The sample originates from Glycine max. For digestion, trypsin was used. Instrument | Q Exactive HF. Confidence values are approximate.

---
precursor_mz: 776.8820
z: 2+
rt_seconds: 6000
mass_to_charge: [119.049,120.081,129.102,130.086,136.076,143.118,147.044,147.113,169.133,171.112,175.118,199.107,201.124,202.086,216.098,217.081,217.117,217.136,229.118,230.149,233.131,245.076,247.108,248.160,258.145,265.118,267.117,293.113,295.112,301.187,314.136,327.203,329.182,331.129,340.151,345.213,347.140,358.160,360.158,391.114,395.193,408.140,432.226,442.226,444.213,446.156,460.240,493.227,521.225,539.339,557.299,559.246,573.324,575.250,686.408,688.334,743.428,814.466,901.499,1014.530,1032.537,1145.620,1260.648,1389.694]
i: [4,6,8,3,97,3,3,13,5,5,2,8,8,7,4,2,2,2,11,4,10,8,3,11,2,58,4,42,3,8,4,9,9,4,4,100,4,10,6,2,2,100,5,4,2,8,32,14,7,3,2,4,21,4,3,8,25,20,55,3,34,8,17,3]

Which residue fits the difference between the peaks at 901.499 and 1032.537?
That is a gap of 131.038, so it matches methionine (M) (residue mass 131.040).

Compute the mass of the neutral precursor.
Subtract 1.00728 from the m/z and multiply the result by 2: 1551.749 Da.

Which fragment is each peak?
y1-H2O (129.102), y1-NH3 (130.086), immonium Y (136.076), int(GI-CO) (143.118), y1 (147.113), int(GI) (171.112), int(PT) (199.107), int(DL-CO) (201.124), int(SAG) (216.098), int(ED-CO) (217.081), int(DL) (229.118), y2-H2O (230.149), int(ED) (245.076), y2 (248.160), a2 (265.118), b2 (293.113), int(DPT) (314.136), y3-H2O (327.203), int(SAGI) (329.182), int(EDL-H2O) (340.151), y3 (345.213), int(MSAG) (347.140), int(EDL) (358.160), int(DLM) (360.158), b3 (408.140), y4-H2O (442.226), y4 (460.240), a4 (493.227), b4 (521.225), y5 (573.324), y6 (686.408), y7 (743.428), y8 (814.466), y9 (901.499), y10-H2O (1014.530), y10 (1032.537), y11 (1145.620), y12 (1260.648), y13 (1389.694)

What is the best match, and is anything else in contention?
YEDLMSAGIIDPTK (99%)

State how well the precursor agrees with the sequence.
The calculated m/z is 776.8818, so the error is +0.2 ppm.